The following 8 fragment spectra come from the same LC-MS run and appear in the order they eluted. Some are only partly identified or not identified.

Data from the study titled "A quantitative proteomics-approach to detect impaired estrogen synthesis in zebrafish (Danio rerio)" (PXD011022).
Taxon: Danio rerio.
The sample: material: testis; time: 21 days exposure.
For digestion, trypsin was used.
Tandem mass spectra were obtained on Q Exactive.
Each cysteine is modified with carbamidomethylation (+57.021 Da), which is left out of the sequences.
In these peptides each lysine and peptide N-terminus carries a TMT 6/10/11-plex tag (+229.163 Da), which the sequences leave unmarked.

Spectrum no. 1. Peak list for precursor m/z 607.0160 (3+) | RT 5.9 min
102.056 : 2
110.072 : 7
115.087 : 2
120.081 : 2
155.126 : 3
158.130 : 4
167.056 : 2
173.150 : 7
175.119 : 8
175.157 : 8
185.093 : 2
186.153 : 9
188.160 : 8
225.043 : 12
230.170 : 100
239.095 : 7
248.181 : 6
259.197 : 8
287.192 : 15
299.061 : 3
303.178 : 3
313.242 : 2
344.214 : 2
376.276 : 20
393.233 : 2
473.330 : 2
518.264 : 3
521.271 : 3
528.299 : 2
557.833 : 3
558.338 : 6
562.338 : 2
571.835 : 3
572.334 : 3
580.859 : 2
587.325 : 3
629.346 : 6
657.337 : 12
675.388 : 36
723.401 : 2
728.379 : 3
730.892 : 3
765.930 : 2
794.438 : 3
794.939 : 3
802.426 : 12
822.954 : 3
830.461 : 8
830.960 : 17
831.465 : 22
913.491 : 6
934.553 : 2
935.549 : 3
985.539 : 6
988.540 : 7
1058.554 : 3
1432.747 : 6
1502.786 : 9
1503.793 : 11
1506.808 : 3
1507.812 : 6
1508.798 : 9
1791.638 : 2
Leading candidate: no confident match

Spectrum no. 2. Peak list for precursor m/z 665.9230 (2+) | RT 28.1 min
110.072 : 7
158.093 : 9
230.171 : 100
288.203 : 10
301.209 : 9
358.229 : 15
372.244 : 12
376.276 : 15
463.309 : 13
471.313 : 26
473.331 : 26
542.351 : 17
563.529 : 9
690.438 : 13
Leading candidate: QLAVLNSK
Confidence: 95%
Alternative assignments: none close
Calculated mass: 1329.8386 Da
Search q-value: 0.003
Stretches of unproven order: L5-N6
Assigned peaks:
* 230.171 = cleaved tag
* 358.229 = b1+
* 376.276 = y1+
* 463.309 = y2+
* 471.313 = b2+
* 542.351 = b3+
* 690.438 = y4+

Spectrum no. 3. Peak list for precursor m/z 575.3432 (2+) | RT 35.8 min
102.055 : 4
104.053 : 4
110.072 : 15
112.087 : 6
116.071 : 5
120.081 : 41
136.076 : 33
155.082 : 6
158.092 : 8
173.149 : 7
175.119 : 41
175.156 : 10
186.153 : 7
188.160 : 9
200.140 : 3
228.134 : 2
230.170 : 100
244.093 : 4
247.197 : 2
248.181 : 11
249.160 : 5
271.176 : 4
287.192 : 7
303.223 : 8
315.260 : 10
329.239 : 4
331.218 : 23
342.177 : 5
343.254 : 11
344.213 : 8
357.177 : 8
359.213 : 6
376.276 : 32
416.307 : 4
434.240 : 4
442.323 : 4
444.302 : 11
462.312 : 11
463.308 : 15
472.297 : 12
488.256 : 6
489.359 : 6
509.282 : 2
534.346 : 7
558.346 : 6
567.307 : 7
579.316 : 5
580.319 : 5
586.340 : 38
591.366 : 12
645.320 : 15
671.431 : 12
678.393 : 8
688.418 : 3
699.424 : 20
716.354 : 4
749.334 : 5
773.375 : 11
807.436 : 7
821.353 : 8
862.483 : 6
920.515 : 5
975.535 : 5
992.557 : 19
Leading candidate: IENIYIR
Confidence: 85%
Alternative assignments: none close
Calculated mass: 1148.6756 Da
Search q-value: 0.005
Stretches of unproven order: none
Assigned peaks:
* 102.055 = imm(E)
* 112.087 = imm(R-NH3)
* 136.076 = imm(Y)
* 158.092 = y1-NH3+
* 175.119 = y1+
* 230.170 = cleaved tag
* 271.176 = y2-NH3+
* 315.260 = a1+
* 343.254 = b1+
* 357.177 = internal ENI
* 434.240 = y3-NH3+
* 444.302 = a2+
* 472.297 = b2+
* 558.346 = a3+
* 586.340 = b3+
* 671.431 = a4+
* 678.393 = y5+
* 699.424 = b4+
* 807.436 = y6+
* 862.483 = b5+

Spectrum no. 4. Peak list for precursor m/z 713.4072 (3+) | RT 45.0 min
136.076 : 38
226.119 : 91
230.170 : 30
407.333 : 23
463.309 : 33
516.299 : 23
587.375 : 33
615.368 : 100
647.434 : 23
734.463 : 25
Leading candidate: GLNTMGLYRVGGINSK
Confidence: 60%
Alternative assignments: none close
Assigned peaks:
* 136.076 = imm(Y)
* 230.170 = cleaved tag
* 463.309 = y2+
* 587.375 = a4+
* 615.368 = b4+

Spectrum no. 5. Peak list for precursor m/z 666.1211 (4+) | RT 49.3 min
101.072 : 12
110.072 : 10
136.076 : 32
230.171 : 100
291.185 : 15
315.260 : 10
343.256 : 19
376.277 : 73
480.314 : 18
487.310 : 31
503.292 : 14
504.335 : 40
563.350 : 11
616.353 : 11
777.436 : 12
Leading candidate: LHTLEDEKEELAQYQK
Confidence: 90%
Alternative assignments: none close
Calculated mass: 2660.4630 Da
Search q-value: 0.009
Stretches of unproven order: L4-E9, E10-Y14
Assigned peaks:
* 101.072 = imm(Q)
* 110.072 = imm(H)
* 136.076 = imm(Y)
* 230.171 = cleaved tag
* 291.185 = b3++
* 315.260 = a1+
* 343.256 = b1+
* 376.277 = y1+
* 480.314 = b2+
* 487.310 = y2-NH3+
* 504.335 = y2+
* 563.350 = b3-H2O+
* 616.353 = internal EKE
* 777.436 = b9++

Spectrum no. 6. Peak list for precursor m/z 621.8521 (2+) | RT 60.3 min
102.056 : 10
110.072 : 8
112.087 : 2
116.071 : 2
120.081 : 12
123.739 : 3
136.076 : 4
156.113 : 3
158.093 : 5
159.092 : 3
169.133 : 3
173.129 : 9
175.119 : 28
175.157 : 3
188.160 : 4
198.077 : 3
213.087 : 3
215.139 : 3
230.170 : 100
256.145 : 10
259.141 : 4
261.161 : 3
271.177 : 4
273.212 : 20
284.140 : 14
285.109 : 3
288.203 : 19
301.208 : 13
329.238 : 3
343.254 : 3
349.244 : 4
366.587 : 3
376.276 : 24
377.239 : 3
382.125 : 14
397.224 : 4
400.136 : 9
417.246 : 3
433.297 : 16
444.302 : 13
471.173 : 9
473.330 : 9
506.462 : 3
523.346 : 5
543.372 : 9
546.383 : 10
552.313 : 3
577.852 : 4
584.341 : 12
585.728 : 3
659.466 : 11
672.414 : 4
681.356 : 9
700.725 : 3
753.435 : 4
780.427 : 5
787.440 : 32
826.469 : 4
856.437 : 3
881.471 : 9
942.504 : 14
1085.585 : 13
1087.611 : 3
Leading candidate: APWLEEIR
Confidence: 75%
Alternative assignments: none close
Assigned peaks:
* 102.056 = imm(E)
* 112.087 = imm(R-NH3)
* 158.093 = y1-NH3+
* 159.092 = imm(W)
* 175.119 = y1+
* 230.170 = cleaved tag
* 271.177 = y2-NH3+
* 273.212 = a1+
* 288.203 = y2+
* 301.208 = b1+
* 397.224 = internal PWL
* 417.246 = y3+
* 584.341 = b3+
* 826.469 = b5+
* 942.504 = y7+
Likely also present: LTVEDPVTVEYITR, charge 3, m/z 622.01; its peaks: b2+ 444.302, b3+ 543.372, y4+ 552.313, b4+ 672.414, y5+ 681.356, y6+ 780.427, b5+ 787.440, y7+ 881.471

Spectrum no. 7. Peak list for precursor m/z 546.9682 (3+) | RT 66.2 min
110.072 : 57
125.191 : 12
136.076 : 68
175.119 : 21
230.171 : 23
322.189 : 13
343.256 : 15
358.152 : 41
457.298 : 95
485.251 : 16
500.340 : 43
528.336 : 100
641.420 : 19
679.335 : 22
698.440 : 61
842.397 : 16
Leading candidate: unknown

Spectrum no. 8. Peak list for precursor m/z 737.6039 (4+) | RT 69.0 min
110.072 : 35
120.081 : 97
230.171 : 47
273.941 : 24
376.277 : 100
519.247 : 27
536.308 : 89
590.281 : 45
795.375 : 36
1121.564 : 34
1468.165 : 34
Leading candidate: CEAFGFNTYVVDGHDVEELCK
Confidence: 90%
Alternative assignments: none close
Calculated mass: 2946.3934 Da
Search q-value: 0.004
Stretches of unproven order: C1-E2, F4-H14, D15-L19
Assigned peaks:
* 110.072 = imm(H)
* 120.081 = imm(F)
* 230.171 = cleaved tag
* 376.277 = y1+
* 519.247 = b2+
* 536.308 = y2+
* 590.281 = b3+
* 1121.564 = y7+